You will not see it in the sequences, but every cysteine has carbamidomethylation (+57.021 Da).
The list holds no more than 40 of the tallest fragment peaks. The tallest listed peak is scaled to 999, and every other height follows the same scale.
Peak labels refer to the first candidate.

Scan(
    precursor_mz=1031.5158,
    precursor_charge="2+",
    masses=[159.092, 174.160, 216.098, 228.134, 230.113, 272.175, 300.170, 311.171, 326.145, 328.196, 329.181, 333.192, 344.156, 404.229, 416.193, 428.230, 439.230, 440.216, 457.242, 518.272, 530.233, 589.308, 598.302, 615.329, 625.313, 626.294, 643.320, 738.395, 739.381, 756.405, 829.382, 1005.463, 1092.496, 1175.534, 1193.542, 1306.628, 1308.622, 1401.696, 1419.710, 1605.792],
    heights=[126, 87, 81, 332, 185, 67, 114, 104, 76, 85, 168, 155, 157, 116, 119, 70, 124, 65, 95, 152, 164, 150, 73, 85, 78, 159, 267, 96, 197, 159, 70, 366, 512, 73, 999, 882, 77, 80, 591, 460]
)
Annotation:
333.192,y_2 +WK
404.229,y_3 +A
518.272,y_4 +N
589.308,y_5 +A
1005.463,y_9
1092.496,y_10 +S
1193.542,y_11 +T
1306.628,y_12 +L
1419.710,y_13 +L
1605.792,y_14 +W
228.134,b_2 +IN
329.181,b_3 +T
457.242,b_4 +Q
643.320,b_5 +W
756.405,b_6 +L
829.382,y_7-H2O
1175.534,y_11-H2O
1401.696,y_13-H2O
311.171,b_3-H2O
439.230,b_4-H2O
440.216,b_4-NH3
625.313,b_5-H2O
626.294,b_5-NH3
738.395,b_6-H2O
739.381,b_6-NH3
615.329,a_5
216.098,int NT
230.113,int TQ
272.175,int WL-CO
300.170,int WL
326.145,int NTQ-H2O
344.156,int NTQ
416.193,int TQW
428.230,int QWL
530.233,int NTQW
159.092,imm(W)
Suggested sequence: INTQWLLTSGTT(+27.99)EANAWK, probability 65% / INTQWLLTSGT(+27.99)TEANAWK, probability 25%
From protein: Streptavidin (P22629) | Species: Streptomyces avidinii | Measured neutral mass: 2061.017 Da

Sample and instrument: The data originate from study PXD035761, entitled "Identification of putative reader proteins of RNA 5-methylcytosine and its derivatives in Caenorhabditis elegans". Material from Caenorhabditis elegans was analysed. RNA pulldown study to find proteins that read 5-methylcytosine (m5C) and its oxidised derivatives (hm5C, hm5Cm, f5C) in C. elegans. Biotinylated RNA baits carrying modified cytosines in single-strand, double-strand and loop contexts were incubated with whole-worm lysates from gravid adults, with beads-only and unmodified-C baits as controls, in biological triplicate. The protein sample was treated with trypsin for digestion. Recorded on Q Exactive. Multiply charged fragments may be listed at their singly charged m/z, since the data were charge-deconvoluted.